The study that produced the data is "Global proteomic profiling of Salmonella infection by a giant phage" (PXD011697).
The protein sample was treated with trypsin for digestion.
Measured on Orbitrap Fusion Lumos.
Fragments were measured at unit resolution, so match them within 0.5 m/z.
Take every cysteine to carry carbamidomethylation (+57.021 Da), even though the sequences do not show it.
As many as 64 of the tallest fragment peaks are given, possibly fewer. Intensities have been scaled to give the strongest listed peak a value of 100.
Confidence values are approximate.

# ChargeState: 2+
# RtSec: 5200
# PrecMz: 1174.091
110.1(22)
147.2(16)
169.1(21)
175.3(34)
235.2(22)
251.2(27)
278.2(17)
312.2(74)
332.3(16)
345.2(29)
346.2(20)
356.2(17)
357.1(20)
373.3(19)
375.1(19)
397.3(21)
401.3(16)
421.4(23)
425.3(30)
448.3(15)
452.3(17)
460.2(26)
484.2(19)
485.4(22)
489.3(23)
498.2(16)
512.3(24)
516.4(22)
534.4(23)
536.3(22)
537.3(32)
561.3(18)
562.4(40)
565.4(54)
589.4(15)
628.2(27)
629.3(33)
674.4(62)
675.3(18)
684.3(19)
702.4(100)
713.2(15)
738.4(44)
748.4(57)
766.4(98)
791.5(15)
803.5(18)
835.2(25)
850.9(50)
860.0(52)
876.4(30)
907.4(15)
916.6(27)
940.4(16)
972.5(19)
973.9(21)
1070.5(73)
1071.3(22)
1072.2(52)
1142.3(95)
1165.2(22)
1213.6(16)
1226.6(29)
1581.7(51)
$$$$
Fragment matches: y1 +R (175.3), y3 +LC (448.3), y4 +I (561.3), y5 +L (674.4), y6 +E (803.5), y9 +PAV (1070.5), y11 +GV (1226.6), y14 +PEE (1581.7), y14^2 (791.5), y15^2 +H (860.0), y16^2 +I (916.6), y17^2 +D (973.9), y19^2 +PV (1072.2), b4 (401.3), b5 +D (516.4), b6 +I (629.3), b7 +H (766.4), b5-H2O (498.2), b7-H2O (748.4), a4 (373.3), a7 (738.4), prec-H2O^2 (1165.2), imm. H (110.1), y5 isotope (675.3)
Peptide call: GM[Oxidation]PVDIHPEEGVPAVELILCR
Probability: 0.99
Modified residues: oxidation on M2
Chemical formula: C102H167N27O32S2
Calculated mass: 2346.1712 Da
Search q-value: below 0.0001
Measured neutral mass: 2346.167 Da
Stretches of unproven order: G1-M2, P3-V4, P8-E10, G11-V12, P13-V15, L19-C20